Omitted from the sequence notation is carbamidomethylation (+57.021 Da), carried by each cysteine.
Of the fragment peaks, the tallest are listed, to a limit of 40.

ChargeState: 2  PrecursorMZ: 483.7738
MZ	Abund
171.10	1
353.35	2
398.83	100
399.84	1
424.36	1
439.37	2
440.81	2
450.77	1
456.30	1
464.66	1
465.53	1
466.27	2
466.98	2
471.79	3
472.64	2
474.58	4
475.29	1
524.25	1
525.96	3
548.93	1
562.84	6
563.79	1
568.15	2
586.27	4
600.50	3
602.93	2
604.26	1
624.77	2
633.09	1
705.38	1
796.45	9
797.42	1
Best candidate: GIPLFTYR
Posterior probability: 0.90
Other possibilities: none
Modified residues: none
Calculated monoisotopic mass: 965.5335 Da
Matched intensity: 71%
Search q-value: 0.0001
Protein: PAN2-PAN3 deadenylation complex catalytic subunit PAN2 (PAN2, K1PF10)
Protein's organism: Magallana gigas
Measured neutral mass: 965.533 Da
Order not fixed by the main ion series: G1-I2, P3-L4, F5-R8
Annotated peaks: y_4 at 586.27, y_6 at 796.45, y_6(2+) at 398.83, y_4-H2O at 568.15, y_6 13C at 797.42

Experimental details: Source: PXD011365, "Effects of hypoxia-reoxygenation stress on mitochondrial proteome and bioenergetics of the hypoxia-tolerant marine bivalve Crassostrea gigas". Sample: Magallana gigas. Conditions of this sample: material: gill mitochondria; extract: phosphoprotein-enriched mitochondrial proteins. The enzyme used for digestion was trypsin. Fragment m/z values are accurate only to about 0.5.